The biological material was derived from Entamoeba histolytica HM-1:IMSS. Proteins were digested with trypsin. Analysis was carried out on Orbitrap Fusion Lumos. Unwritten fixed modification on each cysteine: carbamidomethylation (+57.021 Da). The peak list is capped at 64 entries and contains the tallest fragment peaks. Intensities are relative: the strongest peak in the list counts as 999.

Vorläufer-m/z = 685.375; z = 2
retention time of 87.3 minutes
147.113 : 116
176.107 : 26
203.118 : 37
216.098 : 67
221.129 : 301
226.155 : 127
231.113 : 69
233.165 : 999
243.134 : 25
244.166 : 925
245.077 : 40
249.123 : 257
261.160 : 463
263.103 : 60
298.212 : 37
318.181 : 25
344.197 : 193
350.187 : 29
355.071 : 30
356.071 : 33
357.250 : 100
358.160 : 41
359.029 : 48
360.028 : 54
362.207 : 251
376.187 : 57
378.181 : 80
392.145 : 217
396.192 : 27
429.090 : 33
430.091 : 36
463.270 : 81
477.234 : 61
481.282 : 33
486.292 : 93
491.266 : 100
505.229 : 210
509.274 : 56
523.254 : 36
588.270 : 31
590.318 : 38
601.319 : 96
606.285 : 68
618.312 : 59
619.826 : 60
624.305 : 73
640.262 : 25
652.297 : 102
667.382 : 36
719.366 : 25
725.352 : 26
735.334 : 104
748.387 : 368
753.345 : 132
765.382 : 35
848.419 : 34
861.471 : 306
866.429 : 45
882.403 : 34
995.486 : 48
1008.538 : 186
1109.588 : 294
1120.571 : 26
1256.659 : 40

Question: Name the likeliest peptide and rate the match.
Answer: LFTFIFDEIPK (prob. 99%)

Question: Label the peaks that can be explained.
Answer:
147.113	y1
221.129	int. FT-CO
226.155	y2-H2O
231.113	int. FT-H2O
233.165	a2
243.134	int. EI
244.166	y2
245.077	int. DE
249.123	int. FT
261.160	b2
263.103	int. FD
344.197	b3-H2O
357.250	y3
358.160	int. DEI
362.207	b3
376.187	int. IFD
378.181	int. FTF-H2O
392.145	int. FDE
396.192	int. FTF
481.282	a4
486.292	y4
491.266	b4-H2O
505.229	int. IFDE
509.274	b4
523.254	int. FIFD
601.319	y5
619.826	y10-H2O++
748.387	y6
861.471	y7
995.486	b8-H2O
1008.538	y8
1109.588	y9
1256.659	y10

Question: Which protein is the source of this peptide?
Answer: aspartate--tRNA ligase (EHI_175050, C4LZN0), residues 353 to 363.

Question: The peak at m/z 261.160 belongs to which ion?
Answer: m/z 261.160 corresponds to b2, i.e. the first 2 residues (LF), charge 1+.

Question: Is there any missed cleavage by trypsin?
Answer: Missed cleavages: none.